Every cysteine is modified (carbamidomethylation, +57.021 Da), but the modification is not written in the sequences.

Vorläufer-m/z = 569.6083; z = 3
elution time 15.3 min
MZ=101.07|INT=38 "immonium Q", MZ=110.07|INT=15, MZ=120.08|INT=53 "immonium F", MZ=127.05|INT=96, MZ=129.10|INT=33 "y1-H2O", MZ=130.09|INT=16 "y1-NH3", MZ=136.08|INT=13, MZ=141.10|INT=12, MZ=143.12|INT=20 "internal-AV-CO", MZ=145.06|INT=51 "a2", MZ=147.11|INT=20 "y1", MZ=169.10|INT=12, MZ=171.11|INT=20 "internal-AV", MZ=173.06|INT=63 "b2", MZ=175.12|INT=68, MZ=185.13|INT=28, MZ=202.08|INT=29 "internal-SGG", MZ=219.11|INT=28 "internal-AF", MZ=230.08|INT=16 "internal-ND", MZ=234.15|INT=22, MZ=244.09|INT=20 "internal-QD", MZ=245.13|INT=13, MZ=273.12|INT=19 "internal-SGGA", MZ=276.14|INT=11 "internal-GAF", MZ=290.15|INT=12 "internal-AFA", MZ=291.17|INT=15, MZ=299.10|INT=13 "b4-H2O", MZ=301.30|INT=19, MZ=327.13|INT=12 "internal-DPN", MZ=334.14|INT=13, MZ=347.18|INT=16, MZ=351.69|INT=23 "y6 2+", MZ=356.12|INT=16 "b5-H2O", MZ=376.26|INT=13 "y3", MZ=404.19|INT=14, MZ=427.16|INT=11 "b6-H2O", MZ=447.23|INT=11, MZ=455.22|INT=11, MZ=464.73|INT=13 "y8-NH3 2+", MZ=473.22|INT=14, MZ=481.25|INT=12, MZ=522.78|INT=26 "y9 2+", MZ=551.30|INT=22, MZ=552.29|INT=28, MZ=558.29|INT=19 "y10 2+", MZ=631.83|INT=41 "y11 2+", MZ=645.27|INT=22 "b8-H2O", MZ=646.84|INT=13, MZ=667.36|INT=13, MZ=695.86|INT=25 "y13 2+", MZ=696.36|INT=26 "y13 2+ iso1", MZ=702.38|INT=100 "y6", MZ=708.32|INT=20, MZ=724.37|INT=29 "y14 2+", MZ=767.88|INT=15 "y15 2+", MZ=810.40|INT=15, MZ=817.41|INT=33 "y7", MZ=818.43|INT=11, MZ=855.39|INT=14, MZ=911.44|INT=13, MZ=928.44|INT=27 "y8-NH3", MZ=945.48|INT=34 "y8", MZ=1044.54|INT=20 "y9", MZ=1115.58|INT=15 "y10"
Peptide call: GDSGGAFAVQDPNDKTK
Assignment confidence: 0.99
Alternatives: n/a
Formula: C71H111N21O28 | Mass error: +7.2 ppm | Intensity explained: 64% | Backbone bonds with an ion: 11 of 16 | Protein: Complement C1s subcomponent (C1S, P09871) | Stretches of unproven order: G1-D2, G5-A6, P12-D14, K15-T16

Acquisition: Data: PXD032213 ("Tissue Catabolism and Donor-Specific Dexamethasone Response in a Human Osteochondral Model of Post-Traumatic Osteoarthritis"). The sample comes from Homo sapiens. An ex vivo human osteochondral explant model of post-traumatic osteoarthritis was used to study how injury plus inflammatory cytokines, with or without dexamethasone, affect cartilage and bone catabolism, and to find biomarkers of disease and drug response. Explants from several donors were left untreated, given dexamethasone, injured and exposed to TNF-alpha/IL-6/sIL-6R, or injured plus cytokines plus dexamethasone for 21 days. Pooled culture medium and cartilage tissue were analysed by label-free proteomics. Sample details: material: explant culture medium; clinical group: normal (Collins grade 0-1); treatment: mechanical injury + TNF-alpha/IL-6/sIL-6R; dose: 60% strain impact; 25 ng/mL TNF-alpha + 50 ng/mL IL-6 + 250 ng/mL sIL-6R; time: pooled medium days 3-21; medium: low-glucose phenol red-free DMEM. Proteins were cut into peptides with trypsin. For these measurements the instrument was Q Exactive HF-X and fragmentation was done by HCD.